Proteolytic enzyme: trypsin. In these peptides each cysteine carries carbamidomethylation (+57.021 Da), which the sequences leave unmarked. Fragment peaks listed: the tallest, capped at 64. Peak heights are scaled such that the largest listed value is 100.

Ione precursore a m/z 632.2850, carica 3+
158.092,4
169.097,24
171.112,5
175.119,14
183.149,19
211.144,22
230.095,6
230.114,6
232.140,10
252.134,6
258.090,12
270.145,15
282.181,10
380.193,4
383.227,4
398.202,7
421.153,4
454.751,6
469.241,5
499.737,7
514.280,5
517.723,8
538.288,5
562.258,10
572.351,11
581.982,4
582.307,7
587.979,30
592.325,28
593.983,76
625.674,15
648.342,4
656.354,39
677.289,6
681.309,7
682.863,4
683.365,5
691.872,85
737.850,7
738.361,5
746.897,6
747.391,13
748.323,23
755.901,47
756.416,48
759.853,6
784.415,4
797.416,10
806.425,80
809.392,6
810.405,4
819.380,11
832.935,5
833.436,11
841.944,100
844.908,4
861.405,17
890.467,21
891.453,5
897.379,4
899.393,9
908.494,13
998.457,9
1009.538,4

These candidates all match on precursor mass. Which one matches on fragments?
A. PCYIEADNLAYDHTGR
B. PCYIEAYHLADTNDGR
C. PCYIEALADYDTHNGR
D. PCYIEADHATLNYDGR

The answer is B, PCYIEAYHLADTNDGR. In terms of matched b and y ions, the counts are 9 for A, 16 for B, 8 for C and 8 for D.

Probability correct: 99%
Peak annotations:
175.119 y_1+
232.140 y_2+
562.258 y_5+
677.289 y_6+
748.323 y_7+
861.405 y_8+
998.457 y_9+
499.737 y_9++
681.309 y_12++
737.850 y_13++
819.380 y_14++
899.393 y_15++
258.090 b_2+
421.153 b_3+
897.379 b_7+
517.723 b_8++
158.092 y_1-NH3+
230.095 a_2+